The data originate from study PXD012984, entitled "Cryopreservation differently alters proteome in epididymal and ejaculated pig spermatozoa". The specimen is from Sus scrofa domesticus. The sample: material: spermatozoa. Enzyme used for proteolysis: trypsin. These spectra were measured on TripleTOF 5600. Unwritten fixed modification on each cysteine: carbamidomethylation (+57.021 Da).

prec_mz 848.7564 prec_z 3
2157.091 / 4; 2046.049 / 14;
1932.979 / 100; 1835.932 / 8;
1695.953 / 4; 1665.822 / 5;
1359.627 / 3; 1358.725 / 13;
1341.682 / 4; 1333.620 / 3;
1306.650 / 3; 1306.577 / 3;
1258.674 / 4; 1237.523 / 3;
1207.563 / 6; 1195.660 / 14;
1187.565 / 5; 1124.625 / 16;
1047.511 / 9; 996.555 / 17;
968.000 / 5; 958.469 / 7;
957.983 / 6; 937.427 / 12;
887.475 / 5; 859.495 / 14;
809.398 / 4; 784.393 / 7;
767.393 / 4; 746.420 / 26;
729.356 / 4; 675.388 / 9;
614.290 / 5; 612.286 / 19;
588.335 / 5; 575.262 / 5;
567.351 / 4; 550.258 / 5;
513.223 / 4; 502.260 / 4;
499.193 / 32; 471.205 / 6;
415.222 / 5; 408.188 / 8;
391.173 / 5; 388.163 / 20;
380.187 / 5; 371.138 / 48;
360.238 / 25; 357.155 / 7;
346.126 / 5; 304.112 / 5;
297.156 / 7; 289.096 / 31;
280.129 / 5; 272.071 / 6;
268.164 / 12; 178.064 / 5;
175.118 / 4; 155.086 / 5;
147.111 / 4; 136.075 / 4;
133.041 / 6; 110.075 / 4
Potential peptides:
1. [-17.0265]-QVCQLPGLFCYAQHIASIDGKR	98%
Modifications: cyclisation to pyroglutamate on the N-terminus
Elemental formula: C112H174N32O32S2
Share of listed intensity explained: 66%
Cleavages seen: 15 of 21
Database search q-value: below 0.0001
Peak labels: y17 1932.979 | b3 371.138 | b4 499.193 | int(CQ) 289.096 | y7 746.420 | y3 360.238 | b5 612.286 | y9 996.555 | y10 1124.625 | y18 2046.049 | y11 1195.660 | y8 859.495 | y12 1358.725 | y6 675.388 | y16 1835.932 | y17-NH3(2+) 958.469 | a4 471.205 | y17-H2O(2+) 957.983 | y5 588.335 | y14 1665.822 | Imm-Y 136.075 | y1 175.118 | y12-NH3 1341.682 | y19-NH3 2157.091